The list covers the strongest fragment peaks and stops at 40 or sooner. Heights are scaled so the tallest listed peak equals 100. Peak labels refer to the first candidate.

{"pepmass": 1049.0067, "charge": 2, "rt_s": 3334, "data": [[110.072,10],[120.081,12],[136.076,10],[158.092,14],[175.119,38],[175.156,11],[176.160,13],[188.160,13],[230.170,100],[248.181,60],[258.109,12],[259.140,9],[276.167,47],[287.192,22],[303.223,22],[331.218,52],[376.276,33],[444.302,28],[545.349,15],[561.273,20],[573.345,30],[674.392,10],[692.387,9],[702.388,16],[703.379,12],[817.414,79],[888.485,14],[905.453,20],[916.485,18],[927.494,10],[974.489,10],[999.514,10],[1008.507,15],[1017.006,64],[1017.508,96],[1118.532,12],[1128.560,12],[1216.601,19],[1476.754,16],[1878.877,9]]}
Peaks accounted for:
- 175.119: y(1) +R
- 276.167: y(2) +T
- 703.379: y(6)
- 905.453: y(8) +AM
- 331.218: b(1) +(tmt)-T
- 444.302: b(2) +L
- 573.345: b(3) +E
- 702.388: b(4) +E
- 817.414: b(5) +D
- 916.485: b(6) +V
- 158.092: y(1)-NH3
- 259.140: y(2)-NH3
- 1216.601: y(11)-CH4SO
- 999.514: b(7)-CH4SO
- 1128.560: b(8)-CH4SO
- 303.223: a(1)
- 545.349: a(3)
- 674.392: a(4)
- 888.485: a(6)
- 1017.006: p-CH4SO++
- 230.170: intact tag
- 1017.508: p-CH4SO++ iso1
Candidate: (tmt)-TLEEDVM(ox)EAMGIQETR - confident, 98%
Molecular formula: C83[13C]4H146N21[15N]O33S2; Share of listed intensity explained: 71%; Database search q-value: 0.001; From protein: Large ribosomal subunit protein uL24m (Mrpl24, Q9CQ06); Protein positions: 193-208; Species: Mus musculus; Residues the ladder does not order: M7-E8, A9-M10, G11-E14

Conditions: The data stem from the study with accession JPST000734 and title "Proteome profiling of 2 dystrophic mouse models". The origin of the sample is Mus musculus. Recorded for this sample: strain: C57BL/6 background; material: tibialis anterior muscle; health: mixed: healthy and Duchenne muscular dystrophy models; multiplexed genotypes: wild type, mdx, mdx52 (3 mice each); fraction: IEF fraction 09. The peptides come from proteins digested with trypsin. Instrument = Q Exactive; fragmentation = HCD.